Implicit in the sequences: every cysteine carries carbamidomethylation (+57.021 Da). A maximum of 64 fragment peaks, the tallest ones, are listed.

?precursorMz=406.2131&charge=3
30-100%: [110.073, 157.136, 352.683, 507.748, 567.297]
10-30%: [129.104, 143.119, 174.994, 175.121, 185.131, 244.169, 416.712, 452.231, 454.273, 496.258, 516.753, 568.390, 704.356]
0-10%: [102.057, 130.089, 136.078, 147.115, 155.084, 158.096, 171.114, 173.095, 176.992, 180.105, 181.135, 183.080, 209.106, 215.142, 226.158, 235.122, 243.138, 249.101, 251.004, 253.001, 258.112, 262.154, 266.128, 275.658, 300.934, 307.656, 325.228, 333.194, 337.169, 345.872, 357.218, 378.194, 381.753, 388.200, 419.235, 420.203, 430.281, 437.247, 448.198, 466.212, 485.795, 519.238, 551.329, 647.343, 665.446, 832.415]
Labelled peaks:
102.06 → imm E
110.07 → imm H
136.08 → imm Y
157.14 → a2+
158.10 → y1-NH3+
175.12 → y1+
185.13 → b2+
209.11 → internal AH
215.14 → internal IE-CO
243.14 → internal IE
258.11 → internal EAG
262.15 → y2+
266.13 → internal GAH
333.19 → y3+
337.17 → internal AGAH
352.68 → y6++
388.20 → y7++
416.71 → y8++
452.23 → y9++
496.26 → y4+
507.75 → y10-H2O++
516.75 → y10++
567.30 → y5+
704.36 → y6+
832.42 → y8+
Peptide call: AIEAGAHAYASR, confident, 99%
Chemical formula: C52H81N17O17 | Precursor error: +14.6 ppm | Intensity explained: 63% | Residues whose order the peaks leave open: A1-I2

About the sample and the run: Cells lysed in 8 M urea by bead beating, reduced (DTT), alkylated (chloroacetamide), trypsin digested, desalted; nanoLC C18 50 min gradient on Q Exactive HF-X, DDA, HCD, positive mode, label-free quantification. Sample details: material: bacterial cells; medium: meat simulation medium; time: exponential growth phase. Proteins were proteolysed with trypsin. Spectra were recorded on Q Exactive HF-X using HCD fragmentation.